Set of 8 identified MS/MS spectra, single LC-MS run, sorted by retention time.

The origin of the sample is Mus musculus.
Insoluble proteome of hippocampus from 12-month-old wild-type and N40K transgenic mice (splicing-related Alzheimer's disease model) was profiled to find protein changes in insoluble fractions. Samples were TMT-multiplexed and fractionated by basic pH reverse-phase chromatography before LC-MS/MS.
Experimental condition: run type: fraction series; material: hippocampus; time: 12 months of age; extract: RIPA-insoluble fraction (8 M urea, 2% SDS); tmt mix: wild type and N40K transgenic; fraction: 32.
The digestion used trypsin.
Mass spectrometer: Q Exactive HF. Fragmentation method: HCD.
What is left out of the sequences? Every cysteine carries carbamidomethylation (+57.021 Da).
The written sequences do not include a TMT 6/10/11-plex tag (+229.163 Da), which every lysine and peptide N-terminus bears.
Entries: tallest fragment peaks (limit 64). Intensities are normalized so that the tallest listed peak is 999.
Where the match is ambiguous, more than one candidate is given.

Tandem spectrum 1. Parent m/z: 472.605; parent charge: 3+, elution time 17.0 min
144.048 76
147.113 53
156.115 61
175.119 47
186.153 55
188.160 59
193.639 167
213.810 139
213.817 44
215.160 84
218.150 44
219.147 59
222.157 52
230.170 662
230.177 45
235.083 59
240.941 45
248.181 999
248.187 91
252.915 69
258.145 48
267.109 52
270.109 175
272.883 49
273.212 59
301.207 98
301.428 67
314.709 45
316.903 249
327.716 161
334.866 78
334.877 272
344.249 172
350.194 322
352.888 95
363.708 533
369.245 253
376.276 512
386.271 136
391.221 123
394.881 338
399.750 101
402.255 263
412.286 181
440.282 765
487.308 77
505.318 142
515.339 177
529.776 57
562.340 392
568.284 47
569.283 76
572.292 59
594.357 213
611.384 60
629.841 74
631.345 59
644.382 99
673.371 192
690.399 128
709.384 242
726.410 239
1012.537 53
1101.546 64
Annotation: b1^2+ at 193.639, cleaved tag at 230.170, int. PGD at 270.109, b5^2+ at 363.708, y1 at 376.276, b1 at 386.271, b2-17 at 440.282, y2-18 at 487.308, y2 at 505.318, y3 at 562.340, b4-17 at 594.357, b4 at 611.384, y4-17 at 673.371, y4 at 690.399, b5-17 at 709.384, b5 at 726.410
Possible identities:
- RAPGDQGEK: 99%
Modifications: only the fixed ones
Molecular formula: C54[13C]8H104N16[15N]2O19
Bond coverage: 6 of 8
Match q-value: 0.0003
Organism: Mus musculus
Precursor neutral mass: 1414.793 Da
Residues whose order the peaks leave open: A2-G4

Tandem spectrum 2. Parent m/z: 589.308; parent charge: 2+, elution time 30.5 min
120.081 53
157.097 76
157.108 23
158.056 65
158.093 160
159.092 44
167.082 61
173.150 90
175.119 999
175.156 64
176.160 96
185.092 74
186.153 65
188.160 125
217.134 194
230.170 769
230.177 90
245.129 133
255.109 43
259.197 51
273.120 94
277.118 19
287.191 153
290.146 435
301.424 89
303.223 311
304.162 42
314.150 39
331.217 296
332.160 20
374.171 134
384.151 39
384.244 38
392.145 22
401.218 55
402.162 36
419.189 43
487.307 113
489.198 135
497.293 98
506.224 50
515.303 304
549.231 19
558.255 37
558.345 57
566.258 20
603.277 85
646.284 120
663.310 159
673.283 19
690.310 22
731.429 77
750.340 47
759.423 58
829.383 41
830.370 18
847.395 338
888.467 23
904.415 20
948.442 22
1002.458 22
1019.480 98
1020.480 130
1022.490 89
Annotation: imm. F at 120.081, int. PS-28 at 157.097, y1-18 at 157.108, y1-17 at 158.093, int. PS-18 at 167.082, y1 at 175.119, int. PS at 185.092, int. PF-28 at 217.134, cleaved tag at 230.170, int. PF at 245.129, y2-17 at 273.120, int. FE at 277.118, y2 at 290.146, a1 at 303.223, b1 at 331.217, y5^2+ at 332.160, int. PFE at 374.171, int. FED at 392.145, y3-17 at 402.162, y3 at 419.189, a3 at 487.307, int. PFED at 489.198, b3-18 at 497.293, b3 at 515.303, y4-17 at 549.231, int. PSPFE at 558.255, y4 at 566.258, y5-17 at 646.284, y5 at 663.310, int. PSPFED at 673.283, a5 at 731.429, y6 at 750.340, b5 at 759.423, y7-18 at 829.383, y7-17 at 830.370, y7 at 847.395, b6 at 888.467
Possible identities:
- TPSPFEDR: 99%
Modifications: only the fixed ones
Molecular formula: C49[13C]4H81N12[15N]O17
Bond coverage: 7 of 7
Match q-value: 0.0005
Organism: Mus musculus
Precursor neutral mass: 1176.601 Da
Residues whose order the peaks leave open: none

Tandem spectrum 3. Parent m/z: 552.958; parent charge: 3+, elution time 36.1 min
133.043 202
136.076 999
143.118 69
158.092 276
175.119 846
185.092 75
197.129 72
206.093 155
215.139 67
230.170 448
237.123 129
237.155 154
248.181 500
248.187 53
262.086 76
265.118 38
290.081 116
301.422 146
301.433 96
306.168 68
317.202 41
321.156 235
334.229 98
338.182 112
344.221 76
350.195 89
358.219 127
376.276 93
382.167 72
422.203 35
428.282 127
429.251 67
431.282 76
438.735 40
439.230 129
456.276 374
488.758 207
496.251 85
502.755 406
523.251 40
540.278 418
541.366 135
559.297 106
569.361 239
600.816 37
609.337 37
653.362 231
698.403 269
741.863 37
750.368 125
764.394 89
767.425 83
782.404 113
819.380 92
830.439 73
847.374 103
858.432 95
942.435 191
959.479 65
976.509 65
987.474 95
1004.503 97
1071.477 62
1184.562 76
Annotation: imm. C(cam) at 133.043, imm. Y at 136.076, y1-17 at 158.092, y1 at 175.119, int. IT-18 at 197.129, int. IT at 215.139, cleaved tag at 230.170, int. TY-28 at 237.123, b2^2+ at 237.155, int. EC-28 at 262.086, int. TY at 265.118, int. EC at 290.081, b1 at 317.202, y2-17 at 321.156, y2 at 338.182, b4^2+ at 358.219, y3-17 at 422.203, y3 at 439.230, b2-17 at 456.276, b6^2+ at 502.755, y4-17 at 523.251, y4 at 540.278, b7^2+ at 559.297, b3-17 at 569.361, b8-18^2+ at 600.816, y5 at 653.362, b4-17 at 698.403, y6-18 at 764.394, y6 at 782.404, b5-17 at 858.432, y7 at 942.435, a6 at 976.509, b6-17 at 987.474, b6 at 1004.503, y8 at 1071.477, y9 at 1184.562
Possible identities:
- SRLECEITTYR: 99%
Modifications: only the fixed ones
Molecular formula: C67[13C]4H118N19[15N]O23S
Bond coverage: 10 of 10
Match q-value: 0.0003
Precursor neutral mass: 1655.852 Da
Residues whose order the peaks leave open: none

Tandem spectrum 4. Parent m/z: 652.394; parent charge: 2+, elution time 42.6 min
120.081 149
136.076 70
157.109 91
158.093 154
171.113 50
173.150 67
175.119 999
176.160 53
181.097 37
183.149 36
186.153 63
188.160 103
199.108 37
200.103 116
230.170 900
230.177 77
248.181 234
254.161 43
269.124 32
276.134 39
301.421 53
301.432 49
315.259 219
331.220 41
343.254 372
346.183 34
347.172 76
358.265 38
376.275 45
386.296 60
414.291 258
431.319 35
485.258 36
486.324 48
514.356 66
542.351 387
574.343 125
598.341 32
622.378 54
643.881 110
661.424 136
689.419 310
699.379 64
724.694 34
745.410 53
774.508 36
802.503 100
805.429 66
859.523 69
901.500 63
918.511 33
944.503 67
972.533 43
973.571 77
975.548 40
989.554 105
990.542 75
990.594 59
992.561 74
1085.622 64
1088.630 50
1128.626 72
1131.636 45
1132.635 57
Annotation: imm. F at 120.081, y1-18 at 157.109, y1-17 at 158.093, int. IG at 171.113, y1 at 175.119, int. AQ at 200.103, cleaved tag at 230.170, int. QF at 276.134, a1 at 315.259, y2 at 331.220, b1 at 343.254, int. AQF at 347.172, a2 at 386.296, b2 at 414.291, y4-17 at 485.258, a3 at 514.356, b3 at 542.351, y5-17 at 598.341, parent-17^2+ at 643.881, a4 at 661.424, b4 at 689.419, y6-17 at 745.410, a5 at 774.508, b5 at 802.503, b6 at 859.523, y8-17 at 944.503, b7 at 973.571
Possible identities:
- LAQFIGNRR: 99%
Modifications: only the fixed ones
Molecular formula: C55[13C]4H99N18[15N]O14
Bond coverage: 8 of 8
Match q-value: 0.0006
Organism: Mus musculus
Precursor neutral mass: 1302.773 Da
Residues whose order the peaks leave open: none

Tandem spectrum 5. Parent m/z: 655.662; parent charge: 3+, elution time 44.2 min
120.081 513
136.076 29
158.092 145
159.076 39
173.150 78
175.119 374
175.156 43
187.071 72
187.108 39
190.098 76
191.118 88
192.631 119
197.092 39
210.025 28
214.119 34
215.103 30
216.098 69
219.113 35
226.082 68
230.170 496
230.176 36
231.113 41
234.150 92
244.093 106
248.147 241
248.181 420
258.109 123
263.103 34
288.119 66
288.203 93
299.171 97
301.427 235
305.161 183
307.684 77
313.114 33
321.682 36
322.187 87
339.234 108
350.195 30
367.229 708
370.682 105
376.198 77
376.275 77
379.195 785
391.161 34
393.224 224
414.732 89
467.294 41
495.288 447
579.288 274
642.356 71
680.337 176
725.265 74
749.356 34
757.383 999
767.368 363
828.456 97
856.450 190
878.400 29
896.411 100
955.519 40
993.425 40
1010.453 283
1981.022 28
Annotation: imm. F at 120.081, y1-17 at 158.092, int. TG at 159.076, y1 at 175.119, int. GE at 187.071, int. DV-28 at 187.108, int. AF-28 at 191.118, int. VN at 214.119, int. DV at 215.103, int. NE-28 at 216.098, int. AF at 219.113, int. NE-18 at 226.082, cleaved tag at 230.170, int. NE at 244.093, b2^2+ at 248.147, int. GEA at 258.109, int. FD at 263.103, int. TGE at 288.119, y2-17 at 305.161, b3^2+ at 321.682, y2 at 322.187, a1 at 339.234, b1 at 367.229, b4-17^2+ at 370.682, y3-17 at 376.198, b4^2+ at 379.195, int. QFD at 391.161, y3 at 393.224, a2 at 467.294, b2 at 495.288, y5 at 579.288, b3 at 642.356, y6 at 680.337, y7-18 at 749.356, b4 at 757.383, y7 at 767.368, a5 at 828.456, b5 at 856.450, y8-18 at 878.400, y8 at 896.411, b6 at 955.519, y9-17 at 993.425, y9 at 1010.453
Possible identities:
- HQFDVVNESTGEAFR: 99%
Modifications: only the fixed ones
Molecular formula: C83[13C]4H130N23[15N]O28
Bond coverage: 13 of 14
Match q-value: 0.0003
Organism: Mus musculus
Precursor neutral mass: 1963.964 Da
Residues whose order the peaks leave open: G11-E12

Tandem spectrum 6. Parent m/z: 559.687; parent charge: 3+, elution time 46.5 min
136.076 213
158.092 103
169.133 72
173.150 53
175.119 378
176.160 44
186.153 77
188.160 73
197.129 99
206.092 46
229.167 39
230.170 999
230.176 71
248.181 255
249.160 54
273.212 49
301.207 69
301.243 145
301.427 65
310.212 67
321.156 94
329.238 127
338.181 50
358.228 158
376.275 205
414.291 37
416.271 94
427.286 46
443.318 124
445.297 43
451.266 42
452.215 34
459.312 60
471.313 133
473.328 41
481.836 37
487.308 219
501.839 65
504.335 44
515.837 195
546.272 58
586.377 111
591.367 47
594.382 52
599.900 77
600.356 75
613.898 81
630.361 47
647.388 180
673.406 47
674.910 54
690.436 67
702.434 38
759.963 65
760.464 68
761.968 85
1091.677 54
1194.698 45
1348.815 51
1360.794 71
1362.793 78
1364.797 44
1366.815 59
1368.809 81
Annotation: imm. Y at 136.076, y1-17 at 158.092, y1 at 175.119, cleaved tag at 230.170, a1 at 301.243, int. PVL at 310.212, y2-17 at 321.156, b1 at 329.238, y2 at 338.181, b2 at 416.271, y3 at 451.266, a3 at 459.312, b3 at 487.308, b6^2+ at 515.837, b4 at 586.377, b8^2+ at 613.898, y5-17 at 630.361, y5 at 647.388, b5 at 673.406, y10^2+ at 674.910, y7 at 1091.677, y10 at 1348.815
Possible identities:
- VSAVSKPVLYR: 99%
Modifications: only the fixed ones
Molecular formula: C72[13C]8H135N17[15N]2O19
Bond coverage: 9 of 10
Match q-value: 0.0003
Organism: Mus musculus
Precursor neutral mass: 1676.039 Da
Residues whose order the peaks leave open: P7-V8

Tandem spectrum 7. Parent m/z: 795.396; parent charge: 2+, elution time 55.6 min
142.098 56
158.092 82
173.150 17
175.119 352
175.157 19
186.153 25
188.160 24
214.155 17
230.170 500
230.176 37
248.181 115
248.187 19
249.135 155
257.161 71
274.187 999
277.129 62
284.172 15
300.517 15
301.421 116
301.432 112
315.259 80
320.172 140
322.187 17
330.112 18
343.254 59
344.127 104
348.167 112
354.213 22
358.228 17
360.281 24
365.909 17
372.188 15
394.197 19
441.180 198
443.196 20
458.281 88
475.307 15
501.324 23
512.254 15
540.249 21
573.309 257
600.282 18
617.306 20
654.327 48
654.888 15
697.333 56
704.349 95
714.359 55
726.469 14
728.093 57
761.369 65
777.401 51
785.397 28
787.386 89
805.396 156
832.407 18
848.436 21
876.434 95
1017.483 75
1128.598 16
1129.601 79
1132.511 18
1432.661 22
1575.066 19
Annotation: y1-17 at 158.092, y1 at 175.119, cleaved tag at 230.170, y2-17 at 257.161, y2 at 274.187, a1 at 315.259, b1 at 343.254, int. PMD at 344.127, y3-17 at 372.188, int. PPMD at 441.180, int. PMDV at 443.196, b2 at 458.281, int. PPMDV at 540.249, b3 at 573.309, y5-17 at 600.282, y5 at 617.306, y6-17 at 697.333, b4 at 704.349, y6 at 714.359, a5 at 777.401, y7 at 785.397, b5-18 at 787.386, b5 at 805.396, a6 at 848.436, b6 at 876.434, y9 at 1017.483, y10 at 1132.511
Possible identities:
- IDDMTAPPMDVR: 99%
Modifications: only the fixed ones
Molecular formula: C64[13C]4H113N16[15N]O22S2
Bond coverage: 9 of 11
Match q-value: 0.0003
Organism: Mus musculus
Precursor neutral mass: 1588.777 Da
Residues whose order the peaks leave open: P8-D10

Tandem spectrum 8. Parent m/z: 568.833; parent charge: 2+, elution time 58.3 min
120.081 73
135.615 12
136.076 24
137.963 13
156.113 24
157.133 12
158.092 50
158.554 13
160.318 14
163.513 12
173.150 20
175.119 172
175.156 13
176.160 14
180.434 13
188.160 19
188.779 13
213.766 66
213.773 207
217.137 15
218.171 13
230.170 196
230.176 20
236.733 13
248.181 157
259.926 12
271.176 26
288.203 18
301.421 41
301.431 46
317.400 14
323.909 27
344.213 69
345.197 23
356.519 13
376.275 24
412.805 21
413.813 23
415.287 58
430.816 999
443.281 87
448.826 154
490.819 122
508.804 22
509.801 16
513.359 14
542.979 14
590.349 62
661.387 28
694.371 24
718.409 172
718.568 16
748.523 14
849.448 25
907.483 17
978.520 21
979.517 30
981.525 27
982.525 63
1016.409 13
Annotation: imm. F at 120.081, y1-17 at 158.092, y1 at 175.119, cleaved tag at 230.170, y2-17 at 271.176, y2 at 288.203, b1 at 344.213, a2 at 415.287, b2 at 443.281, b3 at 590.349, b4 at 661.387, y6 at 694.371, b5 at 718.409, b6 at 849.448
Possible identities:
- NVFAGMIR: 90%
Modifications: only the fixed ones
Molecular formula: C48[13C]4H86N13[15N]O12S
Bond coverage: 7 of 7
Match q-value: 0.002
Organism: Mus musculus
Precursor neutral mass: 1135.651 Da
Residues whose order the peaks leave open: none